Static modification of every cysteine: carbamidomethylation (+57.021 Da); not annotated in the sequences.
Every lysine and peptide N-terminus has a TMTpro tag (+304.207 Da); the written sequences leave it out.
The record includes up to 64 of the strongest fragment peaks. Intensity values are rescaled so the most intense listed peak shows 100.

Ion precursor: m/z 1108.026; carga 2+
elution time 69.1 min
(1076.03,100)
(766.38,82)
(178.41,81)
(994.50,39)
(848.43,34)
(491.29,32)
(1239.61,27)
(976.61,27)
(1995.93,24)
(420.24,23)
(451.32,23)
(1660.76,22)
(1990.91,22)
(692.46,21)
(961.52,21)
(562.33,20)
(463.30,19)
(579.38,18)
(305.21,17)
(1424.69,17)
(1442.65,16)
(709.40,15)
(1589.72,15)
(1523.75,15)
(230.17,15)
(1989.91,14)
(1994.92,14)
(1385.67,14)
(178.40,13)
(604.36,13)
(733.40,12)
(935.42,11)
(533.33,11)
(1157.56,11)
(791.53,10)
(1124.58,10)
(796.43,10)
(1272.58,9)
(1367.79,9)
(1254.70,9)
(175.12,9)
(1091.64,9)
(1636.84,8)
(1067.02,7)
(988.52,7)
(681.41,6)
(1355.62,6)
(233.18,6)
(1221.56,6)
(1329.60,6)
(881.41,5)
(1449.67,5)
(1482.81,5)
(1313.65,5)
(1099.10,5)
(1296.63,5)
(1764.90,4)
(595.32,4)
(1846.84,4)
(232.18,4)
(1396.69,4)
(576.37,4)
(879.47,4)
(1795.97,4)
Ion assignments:
175.12	y1
595.32	y5
766.38	y7
881.41	y8
994.50	y9
1272.58	y11
491.29	b1
562.33	b2
709.40	b3
796.43	b4
1221.56	b7
1449.67	b9
1355.62	y12-CH4SO
1442.65	y13-CH4SO
1589.72	y14-CH4SO
1660.76	y15-CH4SO
879.47	b5-CH4SO
1157.56	b7-CH4SO
1385.67	b9-CH4SO
463.30	a1
681.41	a3
1076.03	prec-CH4SO 2+
305.21	cleaved tag
ID: WAFSM[+15.9949]YDLDGNGYISR
Certainty: confident, 99%
Chemical formula: C94[13C]7H144N22[15N]2O30S
Calculated monoisotopic mass: 2214.0376 Da
Share of listed intensity explained: 45%
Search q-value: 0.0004
Order not shown by the fragments: Y6-D7, G10-N11, G12-S15

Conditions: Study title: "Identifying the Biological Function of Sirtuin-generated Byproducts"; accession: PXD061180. Species of origin: Homo sapiens. Sample conditions: strain: HCT116; material: cell lysate; extract: soluble fraction after 48-58 °C heat gradient; multiplexed treatments: water control, O-acetyl-ADP-ribose, ADP-ribose, nicotinamide, NAD, AMP (1 mM each). Enzyme: trypsin. Setup: Orbitrap Fusion Lumos, HCD.